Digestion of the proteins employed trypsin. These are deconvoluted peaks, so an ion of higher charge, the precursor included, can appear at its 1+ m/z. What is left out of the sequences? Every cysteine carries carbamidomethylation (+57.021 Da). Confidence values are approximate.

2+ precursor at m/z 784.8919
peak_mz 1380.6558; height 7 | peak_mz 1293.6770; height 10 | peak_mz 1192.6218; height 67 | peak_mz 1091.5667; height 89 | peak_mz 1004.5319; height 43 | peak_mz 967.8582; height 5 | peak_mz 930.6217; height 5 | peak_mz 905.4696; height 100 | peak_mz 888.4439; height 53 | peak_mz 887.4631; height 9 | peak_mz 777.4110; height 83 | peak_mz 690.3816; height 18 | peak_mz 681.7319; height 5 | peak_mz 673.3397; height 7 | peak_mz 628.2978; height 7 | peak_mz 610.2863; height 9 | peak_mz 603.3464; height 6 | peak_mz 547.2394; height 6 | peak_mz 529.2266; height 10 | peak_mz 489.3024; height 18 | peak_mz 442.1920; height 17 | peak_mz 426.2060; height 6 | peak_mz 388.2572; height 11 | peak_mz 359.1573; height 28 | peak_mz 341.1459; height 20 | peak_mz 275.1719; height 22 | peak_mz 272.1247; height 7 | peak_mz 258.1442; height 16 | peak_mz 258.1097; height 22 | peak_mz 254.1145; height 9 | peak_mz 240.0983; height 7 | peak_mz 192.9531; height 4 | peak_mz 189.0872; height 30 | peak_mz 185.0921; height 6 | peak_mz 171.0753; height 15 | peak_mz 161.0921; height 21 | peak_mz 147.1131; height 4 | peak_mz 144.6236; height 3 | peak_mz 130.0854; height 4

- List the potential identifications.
  TSSTTSVQSSNTLQK
ID confidence: 0.99

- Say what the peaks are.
  y1 147.1131
y2 275.1719
y3 388.2572
y4 489.3024
y5 603.3464
y6 690.3816
y7 777.4110
y8 905.4696
y9 1004.5319
y10 1091.5667
y11 1192.6218
y12 1293.6770
b2 189.0872
y1-NH3 130.0854
y2-NH3 258.1442
y6-NH3 673.3397
y8-H2O 887.4631
y8-NH3 888.4439
b2-H2O 171.0753
b3-H2O 258.1097
b4-H2O 359.1573
b6-H2O 547.2394
a2 161.0921

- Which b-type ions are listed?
  b2.

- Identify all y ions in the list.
  y1, y2, y3, y4, y5, y6, y7, y8, y9, y10, y11 and y12.

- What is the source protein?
  Titin isoform X1 (LOC113495447, A0A7E5VNR1, Trichoplusia ni), residues 29 to 43.